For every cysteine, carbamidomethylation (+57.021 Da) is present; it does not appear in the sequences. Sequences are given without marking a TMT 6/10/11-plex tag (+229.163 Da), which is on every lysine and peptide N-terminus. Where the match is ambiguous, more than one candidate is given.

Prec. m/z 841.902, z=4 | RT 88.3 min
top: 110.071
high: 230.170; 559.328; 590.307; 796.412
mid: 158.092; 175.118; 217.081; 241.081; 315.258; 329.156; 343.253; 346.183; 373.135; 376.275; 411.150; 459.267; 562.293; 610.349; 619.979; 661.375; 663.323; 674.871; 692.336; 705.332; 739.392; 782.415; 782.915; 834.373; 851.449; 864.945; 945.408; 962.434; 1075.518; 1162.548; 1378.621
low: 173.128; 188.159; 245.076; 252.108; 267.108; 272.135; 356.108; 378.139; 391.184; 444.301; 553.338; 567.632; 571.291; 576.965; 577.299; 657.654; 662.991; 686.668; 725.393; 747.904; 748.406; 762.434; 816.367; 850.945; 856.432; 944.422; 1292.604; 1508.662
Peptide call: LTDTSKDEENHEESESLQEDMLGNR
Conf.: firm, 99%
Mods: only the fixed ones | Calculated monoisotopic mass: 3363.5778 Da | Bond coverage: 19 of 24 | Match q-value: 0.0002 | Protein: Cell division cycle and apoptosis regulator protein 1 (CCAR1, Q8IX12) | Precursor neutral mass: 3363.579 Da | Residues whose order the peaks leave open: T4-D7, S14-E15, G23-N24
Annotated peaks:
- 110.071: imm H
- 158.092: y1-NH3
- 175.118: y1
- 217.081: int. TD
- 230.170: intact tag
- 245.076: int. DE
- 252.108: int. NH
- 267.108: int. HE
- 272.135: y2-NH3
- 315.258: a1
- 329.156: y3-NH3
- 343.253: b1
- 346.183: y3
- 373.135: int. EEN
- 444.301: b2
- 459.267: y4
- 559.328: b3
- 576.965: b11³⁺
- 577.299: b11³⁺ iso1
- 590.307: y5
- 610.349: b7²⁺
- 619.979: b12³⁺
- 661.375: int. DTSK
- 662.991: b13³⁺
- 663.323: b13³⁺ iso1
- 674.871: b8²⁺
- 705.332: y6
- 739.392: b9²⁺
- 796.412: b10²⁺
- 816.367: y7-H2O
- 834.373: y7
- 856.432: b11-NH3²⁺
- 864.945: b11²⁺
- 945.408: y8-NH3
- 962.434: y8
- 1075.518: y9
- 1162.548: y10
- 1378.621: y12

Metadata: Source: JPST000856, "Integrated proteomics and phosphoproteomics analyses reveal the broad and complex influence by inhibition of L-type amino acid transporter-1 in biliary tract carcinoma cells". The sample was taken from Homo sapiens. Four biliary tract cancer cell lines were treated with the LAT1-specific inhibitor JPH203 to examine changes in protein expression and phosphorylation signalling. Treated and control samples of each cell line were labelled with tandem mass tags and analysed as whole proteome and as IMAC-enriched phosphoproteome, each labelled set split into several fractions. Recorded for this sample: strain: KKU-213; material: biliary tract cancer cells; extract: whole proteome. The digestion used trypsin. Which instrument? Q Exactive.